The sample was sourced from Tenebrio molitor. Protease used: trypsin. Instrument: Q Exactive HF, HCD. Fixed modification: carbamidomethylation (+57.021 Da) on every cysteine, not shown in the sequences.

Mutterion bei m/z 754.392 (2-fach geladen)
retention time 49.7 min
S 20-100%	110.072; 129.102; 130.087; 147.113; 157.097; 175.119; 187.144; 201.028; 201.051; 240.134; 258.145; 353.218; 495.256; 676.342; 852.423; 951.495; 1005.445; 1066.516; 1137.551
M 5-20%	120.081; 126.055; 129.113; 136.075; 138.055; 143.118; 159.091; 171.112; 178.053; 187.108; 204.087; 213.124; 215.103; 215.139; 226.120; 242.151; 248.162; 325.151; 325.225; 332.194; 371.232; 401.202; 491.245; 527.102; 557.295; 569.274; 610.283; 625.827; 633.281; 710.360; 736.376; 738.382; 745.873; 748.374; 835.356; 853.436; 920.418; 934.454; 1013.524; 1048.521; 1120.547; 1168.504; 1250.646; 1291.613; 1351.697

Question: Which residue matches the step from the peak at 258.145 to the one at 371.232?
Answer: The difference is 113.087, which corresponds to leucine or isoleucine (L/I), residue mass 113.084.

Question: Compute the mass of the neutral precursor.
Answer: 1506.769 Da, found by subtracting 1.00728 from the m/z and multiplying the difference by 2.

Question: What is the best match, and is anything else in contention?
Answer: GVTLADVNKDYGQK, very high, 99%

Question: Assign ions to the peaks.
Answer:
129.102 a2
130.087 y1-NH3
136.075 Imm-Y
147.113 y1
157.097 b2
187.108 internal DV-CO
187.144 internal TL-CO
215.103 internal DV
215.139 internal TL
240.134 b3-H2O
258.145 b3
332.194 y3
353.218 b4-H2O
371.232 b4
401.202 internal TLAD
495.256 y4
557.295 b6
569.274 y10^2
610.283 y5
625.827 y11^2
676.342 y12^2
738.382 y6
745.873 precursor-NH3^2
852.423 y7
934.454 y8-NH3
951.495 y8
1013.524 b10
1048.521 y9-H2O
1066.516 y9
1137.551 y10
1250.646 y11
1351.697 y12